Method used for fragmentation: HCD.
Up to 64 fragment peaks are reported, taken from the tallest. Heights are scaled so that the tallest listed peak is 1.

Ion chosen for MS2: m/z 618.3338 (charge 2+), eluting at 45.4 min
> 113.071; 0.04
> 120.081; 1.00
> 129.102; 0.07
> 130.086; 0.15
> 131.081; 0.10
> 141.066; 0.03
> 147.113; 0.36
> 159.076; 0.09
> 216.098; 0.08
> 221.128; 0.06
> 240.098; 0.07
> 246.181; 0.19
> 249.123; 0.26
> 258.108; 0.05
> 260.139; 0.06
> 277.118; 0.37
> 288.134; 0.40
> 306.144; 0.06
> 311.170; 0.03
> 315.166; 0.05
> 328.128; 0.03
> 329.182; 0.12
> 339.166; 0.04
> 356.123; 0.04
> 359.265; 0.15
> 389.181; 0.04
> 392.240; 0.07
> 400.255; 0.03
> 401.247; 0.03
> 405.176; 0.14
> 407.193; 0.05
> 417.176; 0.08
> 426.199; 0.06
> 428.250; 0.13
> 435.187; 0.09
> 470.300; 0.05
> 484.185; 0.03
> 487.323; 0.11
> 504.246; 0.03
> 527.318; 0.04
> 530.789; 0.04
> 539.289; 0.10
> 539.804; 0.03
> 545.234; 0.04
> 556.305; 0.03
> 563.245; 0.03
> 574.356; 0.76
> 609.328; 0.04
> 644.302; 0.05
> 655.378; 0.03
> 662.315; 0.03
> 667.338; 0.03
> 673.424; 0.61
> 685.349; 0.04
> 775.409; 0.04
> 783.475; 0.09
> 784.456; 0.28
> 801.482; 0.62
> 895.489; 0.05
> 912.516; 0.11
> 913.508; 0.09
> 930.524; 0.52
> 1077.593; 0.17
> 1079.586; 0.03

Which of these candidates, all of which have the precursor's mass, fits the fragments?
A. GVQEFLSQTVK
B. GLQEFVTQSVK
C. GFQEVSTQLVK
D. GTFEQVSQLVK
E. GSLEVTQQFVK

D
A count of matched b and y ions gives 3 for A, 3 for B, 4 for C, 15 for D and 2 for E.

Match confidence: 99%
Fragment matches: 147.113: y1, 246.181: y2, 359.265: y3, 487.323: y4, 574.356: y5, 673.424: y6, 801.482: y7, 401.247: y7(2+), 930.524: y8, 1077.593: y9, 159.076: b2, 306.144: b3, 435.187: b4, 563.245: b5, 662.315: b6, 129.102: y1-H2O, 130.086: y1-NH3, 470.300: y4-NH3, 783.475: y7-H2O, 784.456: y7-NH3, 392.240: y7-H2O(2+), 912.516: y8-H2O, 530.789: y9-NH3(2+), 141.066: b2-H2O, 288.134: b3-H2O, 417.176: b4-H2O, 545.234: b5-H2O, 644.302: b6-H2O, 131.081: a2, 407.193: a4, 609.328: precursor-H2O(2+), 216.098: SQ internal, 221.128: TF-CO internal, 240.098: EQ-H2O internal, 249.123: TF internal, 258.108: EQ internal, 277.118: FE internal, 311.170: SQL-H2O internal, 315.166: QVS internal, 329.182: SQL internal, 405.176: FEQ internal, 428.250: VSQL internal, 504.246: FEQV internal, 120.081: immonium F